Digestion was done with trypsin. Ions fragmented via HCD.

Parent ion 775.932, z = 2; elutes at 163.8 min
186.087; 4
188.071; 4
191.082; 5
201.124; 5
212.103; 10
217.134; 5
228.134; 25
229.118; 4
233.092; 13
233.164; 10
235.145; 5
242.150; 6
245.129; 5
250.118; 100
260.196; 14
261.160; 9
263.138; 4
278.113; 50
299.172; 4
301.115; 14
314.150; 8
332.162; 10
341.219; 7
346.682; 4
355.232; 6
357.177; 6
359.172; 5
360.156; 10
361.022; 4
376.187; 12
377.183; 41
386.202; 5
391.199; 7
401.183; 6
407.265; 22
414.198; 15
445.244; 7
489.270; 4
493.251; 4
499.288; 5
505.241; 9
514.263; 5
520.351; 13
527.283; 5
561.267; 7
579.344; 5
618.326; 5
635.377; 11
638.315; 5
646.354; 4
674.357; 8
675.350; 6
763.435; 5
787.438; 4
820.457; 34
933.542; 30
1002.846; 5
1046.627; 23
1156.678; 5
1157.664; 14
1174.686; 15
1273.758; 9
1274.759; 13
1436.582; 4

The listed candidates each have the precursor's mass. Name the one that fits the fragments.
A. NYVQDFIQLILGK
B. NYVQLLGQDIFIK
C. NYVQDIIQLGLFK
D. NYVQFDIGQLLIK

The peptide is NYVQLLGQDIFIK (B).

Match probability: 0.99
Labelled peaks: 250.118 (a2) | 278.113 (b2) | 377.183 (b3) | 820.457 (y7) | 933.542 (y8) | 228.134 (internal-VQ) | 1046.627 (y9) | 407.265 (y3) | 1174.686 (y10) | 414.198 (internal-LGQD) | 1157.664 (y10-NH3) | 260.196 (y2) | 301.115 (internal-GQD) | 1274.759 (y11+i) | 520.351 (y4) | 376.187 (internal-DIF) | 635.377 (y5) | 233.164 (internal-IF-CO) | 360.156 (b3-NH3) | 1273.758 (y11) | 505.241 (b4) | 261.160 (internal-IF) | 391.199 (internal-YVQ) | 341.219 (internal-VQL) | 357.177 (internal-QDI) | 242.150 (internal-QL) | 355.232 (internal-QLL) | 201.124 (internal-DI-CO) | 235.145 (internal-YV-CO) | 763.435 (y6) | 618.326 (b5) | 359.172 (b3-H2O) | 1156.678 (y10-H2O) | 299.172 (internal-LGQ) | 229.118 (internal-DI) | 186.087 (internal-GQ) | 263.138 (internal-YV) | 489.270 (internal-DIFI)